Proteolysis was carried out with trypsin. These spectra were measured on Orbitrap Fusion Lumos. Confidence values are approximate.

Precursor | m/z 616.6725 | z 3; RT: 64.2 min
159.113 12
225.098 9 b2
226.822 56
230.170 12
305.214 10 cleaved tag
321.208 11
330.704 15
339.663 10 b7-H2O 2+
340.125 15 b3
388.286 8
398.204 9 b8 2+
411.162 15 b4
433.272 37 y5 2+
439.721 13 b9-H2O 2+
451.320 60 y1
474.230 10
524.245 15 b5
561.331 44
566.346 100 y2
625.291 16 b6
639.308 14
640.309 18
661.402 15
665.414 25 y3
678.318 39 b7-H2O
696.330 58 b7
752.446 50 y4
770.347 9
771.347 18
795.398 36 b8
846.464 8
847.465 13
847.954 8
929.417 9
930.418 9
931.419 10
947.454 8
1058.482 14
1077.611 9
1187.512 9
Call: SHDALTAVTSLSVDK(tmtpro)
Assignment confidence: 99%
PTMs: a TMTpro tag on K15
Chemical formula: C73[13C]7H135N19[15N]2O28
Theoretical neutral mass: 1846.9961 Da
Share of listed intensity explained: 61%
Cleavages seen: 12 of 14
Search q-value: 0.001
Order not fixed by the main ion series: S1-H2, T9-S10